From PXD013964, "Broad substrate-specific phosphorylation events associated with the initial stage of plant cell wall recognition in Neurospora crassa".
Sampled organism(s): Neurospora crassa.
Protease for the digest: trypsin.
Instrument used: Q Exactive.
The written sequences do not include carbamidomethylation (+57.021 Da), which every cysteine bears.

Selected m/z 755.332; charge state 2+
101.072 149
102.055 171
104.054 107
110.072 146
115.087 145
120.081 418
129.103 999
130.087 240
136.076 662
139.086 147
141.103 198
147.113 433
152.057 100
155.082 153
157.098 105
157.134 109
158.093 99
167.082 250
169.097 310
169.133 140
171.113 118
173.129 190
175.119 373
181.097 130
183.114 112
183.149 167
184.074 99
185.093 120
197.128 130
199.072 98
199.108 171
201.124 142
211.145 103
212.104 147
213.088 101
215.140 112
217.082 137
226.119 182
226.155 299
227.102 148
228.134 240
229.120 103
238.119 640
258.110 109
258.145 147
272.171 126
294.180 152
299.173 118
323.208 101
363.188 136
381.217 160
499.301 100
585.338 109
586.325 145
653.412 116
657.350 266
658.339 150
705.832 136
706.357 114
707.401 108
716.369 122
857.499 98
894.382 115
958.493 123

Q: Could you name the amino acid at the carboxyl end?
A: Lysine, i.e. K.

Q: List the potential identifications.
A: SES[Phospho]PAELTAYSFK (98%)

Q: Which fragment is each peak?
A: [(147.113, "y1"), (294.180, "y2"), (381.217, "y3"), (716.369, "y6"), (958.493, "y8"), (217.082, "b2"), (129.103, "y1-H2O"), (130.087, "y1-NH3"), (199.072, "b2-H2O"), (102.055, "imm. E"), (120.081, "imm. F"), (136.076, "imm. Y")]